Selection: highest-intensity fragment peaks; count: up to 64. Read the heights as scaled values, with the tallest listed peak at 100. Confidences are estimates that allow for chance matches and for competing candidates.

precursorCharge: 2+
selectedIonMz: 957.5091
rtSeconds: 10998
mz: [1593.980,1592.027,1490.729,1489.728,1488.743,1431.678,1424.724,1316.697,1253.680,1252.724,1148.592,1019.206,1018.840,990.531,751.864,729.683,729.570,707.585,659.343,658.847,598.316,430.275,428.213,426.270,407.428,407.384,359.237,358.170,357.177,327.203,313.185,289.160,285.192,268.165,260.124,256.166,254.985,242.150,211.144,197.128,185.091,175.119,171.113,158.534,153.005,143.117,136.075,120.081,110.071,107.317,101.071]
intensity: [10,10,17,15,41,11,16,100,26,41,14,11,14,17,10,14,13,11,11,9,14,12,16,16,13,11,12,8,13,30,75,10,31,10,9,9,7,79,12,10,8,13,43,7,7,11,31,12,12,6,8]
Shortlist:
- AVAALGDPASALSNM(+15.99)VAALR - high
PTMs: oxidation on M15; Molecular formula: C81H140N24O27S; Calculated monoisotopic mass: 1913.0040 Da; Intensity explained: 54%; Protein match: Fatty acid synthase (FASN, P49327); Species: Homo sapiens; Measured neutral mass: 1913.004 Da; Order not shown by the fragments: A1-V2, G6-D7, P8-A9, S10-A11, L12-V16, A18-L19
Fragment matches: 143.12: a2; 171.11: b2; 175.12: y1; 242.15: b3; 256.17: int(AAL); 285.19: a4; 313.19: b4; 357.18: int(ALGD); 359.24: y3; 426.27: b5; 430.28: y4; 598.32: b7; 658.85: y13^2+; 659.34: y6-NH3; 990.53: y9; 1148.59: y11; 1316.70: y13; 1488.74: y15

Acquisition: Source species: Homo sapiens. Experimental condition: material: FFPE prostate tissue; method: super-SILAC spike-in, SAX fractionation, Q Exactive. These are HCD spectra.